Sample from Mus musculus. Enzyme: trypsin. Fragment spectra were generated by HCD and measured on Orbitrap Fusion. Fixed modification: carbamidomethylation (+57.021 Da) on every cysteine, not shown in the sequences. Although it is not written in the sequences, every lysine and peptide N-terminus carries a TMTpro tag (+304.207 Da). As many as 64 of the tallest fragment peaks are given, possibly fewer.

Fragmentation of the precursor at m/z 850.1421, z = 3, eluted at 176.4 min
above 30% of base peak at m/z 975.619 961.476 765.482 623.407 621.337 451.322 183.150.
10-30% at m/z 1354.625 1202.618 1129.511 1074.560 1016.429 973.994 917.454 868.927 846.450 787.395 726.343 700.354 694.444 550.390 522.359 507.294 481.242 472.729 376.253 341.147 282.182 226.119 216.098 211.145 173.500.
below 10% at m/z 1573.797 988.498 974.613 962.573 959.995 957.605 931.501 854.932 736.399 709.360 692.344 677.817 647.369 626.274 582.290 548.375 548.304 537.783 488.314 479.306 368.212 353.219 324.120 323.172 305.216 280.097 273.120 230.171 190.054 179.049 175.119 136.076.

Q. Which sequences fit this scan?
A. AMNPQDLQNTGVPIAATAK [high, 99%]

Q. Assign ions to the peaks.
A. y(1) = 451.322; y(2) = 522.359; y(3) = 623.407; y(4) = 694.444; y(5) = 765.482; y(7) = 975.619; y(7)²⁺ = 488.314; b(1) = 376.253; b(2) = 507.294; b(3) = 621.337; b(5) = 846.450; b(6) = 961.476; b(7) = 1074.560; b(8) = 1202.618; b(12) = 1573.797; y(7)-H2O = 957.605; int. PI-CO = 183.150; int. PI = 211.145; int. NT = 216.098; int. PQ = 226.119; int. NTG = 273.120; int. PIA = 282.182; int. PQD = 341.147; int. PIAA = 353.219; int. PQDLQ = 582.290; intact tag = 305.216

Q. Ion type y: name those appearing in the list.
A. y1, y2, y3, y4, y5 and y7.

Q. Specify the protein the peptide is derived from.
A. Rab3 GTPase-activating protein non-catalytic subunit (Rab3gap2, Q8BMG7), residues 1316 to 1334.

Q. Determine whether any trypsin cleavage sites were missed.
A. Missed sites: 0.

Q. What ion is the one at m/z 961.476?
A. The ion at m/z 961.476 is b(6), corresponding to the first 6 residues (AMNPQD), charge 1+.